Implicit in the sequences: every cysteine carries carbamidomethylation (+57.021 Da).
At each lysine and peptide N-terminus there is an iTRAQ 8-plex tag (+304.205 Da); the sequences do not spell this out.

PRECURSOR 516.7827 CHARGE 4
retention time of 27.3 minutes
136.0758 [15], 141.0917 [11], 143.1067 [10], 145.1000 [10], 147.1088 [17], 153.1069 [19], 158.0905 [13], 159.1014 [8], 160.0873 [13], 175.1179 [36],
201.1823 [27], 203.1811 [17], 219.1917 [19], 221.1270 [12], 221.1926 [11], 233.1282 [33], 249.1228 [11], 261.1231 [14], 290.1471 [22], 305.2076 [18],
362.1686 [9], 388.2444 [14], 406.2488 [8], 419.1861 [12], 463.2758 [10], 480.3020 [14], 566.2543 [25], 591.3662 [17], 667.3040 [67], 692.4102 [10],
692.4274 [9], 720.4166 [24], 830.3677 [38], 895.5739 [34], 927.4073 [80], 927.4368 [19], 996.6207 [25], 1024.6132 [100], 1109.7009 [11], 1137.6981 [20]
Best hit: TGKEIPYTFEDR - near certain, 99%
Formula: C79[13C]14H146N22[15N]2O28
Mass error: -6.4 ppm
Intensity explained: 67%
Bond coverage: 10 of 11
Precursor neutral mass: 2063.102 Da
Order not fixed by the main ion series: T1-G2
Explained peaks: 175.12 (y1+), 290.15 (y2+), 419.19 (y3+), 566.25 (y4+), 667.30 (y5+), 830.37 (y6+), 927.41 (y7+), 463.28 (b2+), 895.57 (b3+), 1024.61 (b4+), 1137.70 (b5+), 158.09 (y1-NH3+), 996.62 (a4+), 1109.70 (a5+), 221.13 (int. TF-CO), 233.13 (int. PY-CO), 249.12 (int. TF), 261.12 (int. PY), 362.17 (int. PYT), 136.08 (Y immonium)

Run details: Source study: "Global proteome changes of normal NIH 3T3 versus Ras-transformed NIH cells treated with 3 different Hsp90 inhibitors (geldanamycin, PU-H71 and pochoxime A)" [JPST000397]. Organism: Mus musculus. The sample: material: cultured fibroblast cells; time: 24 h treatment; medium: DMEM with 10% fetal bovine serum; mixed in run: normal NIH-3T3 and Ras-transformed NIH-3T3 cells treated with vehicle (DMSO), geldanamycin, PU-H71 or pochoxime A. Digested with trypsin. Instrument: TripleTOF 5600.